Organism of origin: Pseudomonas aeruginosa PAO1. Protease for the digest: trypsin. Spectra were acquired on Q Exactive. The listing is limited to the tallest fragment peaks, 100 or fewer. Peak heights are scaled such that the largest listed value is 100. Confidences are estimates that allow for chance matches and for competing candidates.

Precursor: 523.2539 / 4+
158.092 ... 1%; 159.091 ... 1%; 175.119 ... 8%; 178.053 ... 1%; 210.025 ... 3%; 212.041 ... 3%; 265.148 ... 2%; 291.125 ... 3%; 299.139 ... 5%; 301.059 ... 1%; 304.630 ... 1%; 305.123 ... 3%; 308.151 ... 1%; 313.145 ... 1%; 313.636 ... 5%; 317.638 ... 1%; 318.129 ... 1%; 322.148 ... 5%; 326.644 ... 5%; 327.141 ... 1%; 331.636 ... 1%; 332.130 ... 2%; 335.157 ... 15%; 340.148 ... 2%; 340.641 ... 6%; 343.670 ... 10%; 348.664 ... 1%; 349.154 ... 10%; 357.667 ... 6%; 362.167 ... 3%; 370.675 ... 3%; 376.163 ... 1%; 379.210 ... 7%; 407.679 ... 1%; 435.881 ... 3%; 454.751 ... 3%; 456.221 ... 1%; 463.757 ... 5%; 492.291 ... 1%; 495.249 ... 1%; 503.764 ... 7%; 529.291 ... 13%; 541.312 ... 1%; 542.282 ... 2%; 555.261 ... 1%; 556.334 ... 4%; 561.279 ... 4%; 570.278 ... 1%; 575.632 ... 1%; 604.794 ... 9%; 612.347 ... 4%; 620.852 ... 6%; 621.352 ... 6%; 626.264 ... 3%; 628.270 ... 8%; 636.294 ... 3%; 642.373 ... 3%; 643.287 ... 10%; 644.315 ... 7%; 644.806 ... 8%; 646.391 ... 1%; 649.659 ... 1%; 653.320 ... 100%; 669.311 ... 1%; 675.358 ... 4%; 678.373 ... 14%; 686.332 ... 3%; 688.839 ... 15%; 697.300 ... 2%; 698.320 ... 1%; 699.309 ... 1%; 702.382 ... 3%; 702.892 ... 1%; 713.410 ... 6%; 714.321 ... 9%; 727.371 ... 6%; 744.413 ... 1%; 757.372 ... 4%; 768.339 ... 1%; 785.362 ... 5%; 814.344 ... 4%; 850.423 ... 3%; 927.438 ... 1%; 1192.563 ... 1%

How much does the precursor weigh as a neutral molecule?
Result 2088.986 Da; calc: (m/z − 1.00728) × 4.

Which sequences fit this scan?
SGNRNNAAPSDRGDWIGFR
Est. probability: 0.99

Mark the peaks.
y11^2	653.32
y12^2	688.84
y5	678.37
b7-NH3^2	349.15
b6	643.29
b7	714.32
y10^2	604.79
y11-NH3^2	644.81
y1	175.12
int PSDRGD	628.27
y8^2	503.76
y3	379.21
y11-H2O^2	644.32
b7^2	357.67
b8	785.36
b6-NH3^2	313.64
b6^2	322.15
y9^2	561.28
a8	757.37
a7	686.33
y11^3	435.88
b6-NH3	626.26
y7	850.42
b7-NH3	697.30
y4	492.29
immonium W	159.09
y1-NH3	158.09
b8-NH3	768.34
y8-NH3^2	495.25
b6-H2O^2	313.15
b7-H2O^2	348.66
int PSDR	456.22